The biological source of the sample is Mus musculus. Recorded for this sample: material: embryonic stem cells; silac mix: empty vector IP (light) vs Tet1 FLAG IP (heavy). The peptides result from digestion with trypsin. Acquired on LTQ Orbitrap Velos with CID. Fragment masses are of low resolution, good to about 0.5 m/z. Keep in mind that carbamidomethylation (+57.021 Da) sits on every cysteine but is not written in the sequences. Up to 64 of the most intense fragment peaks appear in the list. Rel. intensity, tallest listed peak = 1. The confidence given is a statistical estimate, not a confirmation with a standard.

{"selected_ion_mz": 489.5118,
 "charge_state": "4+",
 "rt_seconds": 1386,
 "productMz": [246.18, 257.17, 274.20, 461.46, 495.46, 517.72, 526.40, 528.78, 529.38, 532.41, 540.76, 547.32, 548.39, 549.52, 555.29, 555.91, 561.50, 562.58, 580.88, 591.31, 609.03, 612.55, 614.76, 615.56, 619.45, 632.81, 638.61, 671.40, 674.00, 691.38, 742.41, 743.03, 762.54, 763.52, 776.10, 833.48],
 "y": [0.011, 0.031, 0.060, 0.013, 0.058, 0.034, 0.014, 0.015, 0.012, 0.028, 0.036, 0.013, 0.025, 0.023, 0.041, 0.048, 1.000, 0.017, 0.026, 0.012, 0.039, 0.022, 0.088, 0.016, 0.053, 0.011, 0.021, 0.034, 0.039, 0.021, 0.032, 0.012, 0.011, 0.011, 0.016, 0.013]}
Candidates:
- LCPTHADSLNNLANIK[Label:13C(6)15N(2)]R[Label:13C(6)15N(4)] - confident
PTMs: a heavy SILAC label on K16 and a heavy SILAC label on R17
Molecular formula: C69[13C]12H137N21[15N]6O26S
Precursor error: +0.4 ppm
Matched intensity: 75%
Backbone bonds with an ion: 10 of 16
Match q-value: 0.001
Organism: Mus musculus
Residues the ladder does not order: P3-T4, S8-N10, N14-R17
Identified fragments:
- 548.39: y4
- 619.45: y5 +A
- 580.88: y10^2+
- 638.61: y11^2+ +D
- 674.00: y12^2+ +A
- 742.41: y13^2+ +H
- 495.46: y13^3+
- 561.50: y15^3+ +PT
- 614.76: y16^3+ +C
- 274.20: b2 +LC
- 555.29: b10^2+
- 612.55: b11^2+ +N